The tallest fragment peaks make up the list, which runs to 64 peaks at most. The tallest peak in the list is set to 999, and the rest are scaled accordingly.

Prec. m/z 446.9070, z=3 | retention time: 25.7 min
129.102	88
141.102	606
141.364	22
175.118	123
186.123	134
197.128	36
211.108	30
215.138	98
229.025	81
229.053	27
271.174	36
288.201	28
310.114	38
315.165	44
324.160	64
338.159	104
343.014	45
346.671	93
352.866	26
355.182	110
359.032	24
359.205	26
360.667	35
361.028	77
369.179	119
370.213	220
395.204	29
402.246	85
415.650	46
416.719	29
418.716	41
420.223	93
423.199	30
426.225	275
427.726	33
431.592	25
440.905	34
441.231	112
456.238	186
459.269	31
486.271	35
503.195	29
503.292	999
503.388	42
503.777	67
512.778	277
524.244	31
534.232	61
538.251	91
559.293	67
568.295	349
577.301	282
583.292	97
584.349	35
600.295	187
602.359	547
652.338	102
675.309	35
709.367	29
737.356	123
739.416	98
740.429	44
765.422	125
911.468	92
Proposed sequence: K[+57.0215]ELGDHVTNLR - 45%; or [+57.0215]-KELGDHVTNLR - 40%
The fragments leave the site open.
Protein: Ferritin heavy chain (FTH1, P02794); Organism: Homo sapiens; Neutral mass: 1337.699 Da
Annotated peaks for the leading candidate: {"503.292": "y4", "602.359": "y5", "568.295": "y10-H2O^2", "577.301": "y10^2", "512.778": "y9^2", "370.213": "y6^2", "600.295": "b5", "456.238": "y8^2", "175.118": "y1", "737.356": "b6", "369.179": "b6^2", "441.231": "precursor-NH3^3", "739.416": "y6", "911.468": "y8", "402.246": "y3", "503.777": "y9-H2O^2", "315.165": "b2", "418.716": "b7^2", "310.114": "int GDH", "271.174": "y2-NH3", "486.271": "y4-NH3", "360.667": "b6-NH3^2", "584.349": "y5-H2O", "440.905": "precursor-H2O^3", "427.726": "y7^2", "423.199": "int LGDH", "288.201": "y2"}

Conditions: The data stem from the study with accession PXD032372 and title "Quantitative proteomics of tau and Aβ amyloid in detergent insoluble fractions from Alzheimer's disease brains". Taxon: Homo sapiens. Sample details: material: frontal cortex; clinical group: Alzheimer's disease. Proteins were cut into peptides with Lys-N. These are HCD spectra acquired on Orbitrap Eclipse.